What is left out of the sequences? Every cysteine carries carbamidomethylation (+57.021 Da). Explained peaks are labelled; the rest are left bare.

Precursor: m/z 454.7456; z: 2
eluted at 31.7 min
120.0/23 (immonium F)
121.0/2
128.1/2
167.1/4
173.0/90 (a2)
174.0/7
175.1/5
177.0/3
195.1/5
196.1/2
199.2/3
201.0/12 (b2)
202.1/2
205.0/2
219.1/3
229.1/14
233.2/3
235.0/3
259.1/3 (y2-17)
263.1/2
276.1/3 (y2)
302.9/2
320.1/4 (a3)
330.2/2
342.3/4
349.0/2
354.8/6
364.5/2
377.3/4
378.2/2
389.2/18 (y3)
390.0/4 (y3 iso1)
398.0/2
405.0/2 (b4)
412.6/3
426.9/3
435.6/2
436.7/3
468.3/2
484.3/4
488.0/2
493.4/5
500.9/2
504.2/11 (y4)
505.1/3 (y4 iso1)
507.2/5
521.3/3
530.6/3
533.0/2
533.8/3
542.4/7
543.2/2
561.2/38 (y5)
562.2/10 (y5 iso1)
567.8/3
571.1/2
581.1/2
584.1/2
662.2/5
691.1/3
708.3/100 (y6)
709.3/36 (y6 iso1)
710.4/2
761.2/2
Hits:
1. SIFGDITR (99%)
Mods: none | Calculated mass: 907.4763 Da | Error: +0.3 ppm | Bonds covered: 5 of 7 | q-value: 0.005 | From protein: UDP-glucuronosyltransferase 2B7 (UGT2B7, P16662) | Cleavage: one end was not made by the enzyme

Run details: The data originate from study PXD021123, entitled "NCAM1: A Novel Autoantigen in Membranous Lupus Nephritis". Organism: Homo sapiens. Peptides were produced with trypsin as the protease. Which instrument? Orbitrap Fusion Lumos. Expect fragment mass errors of up to 0.5 m/z.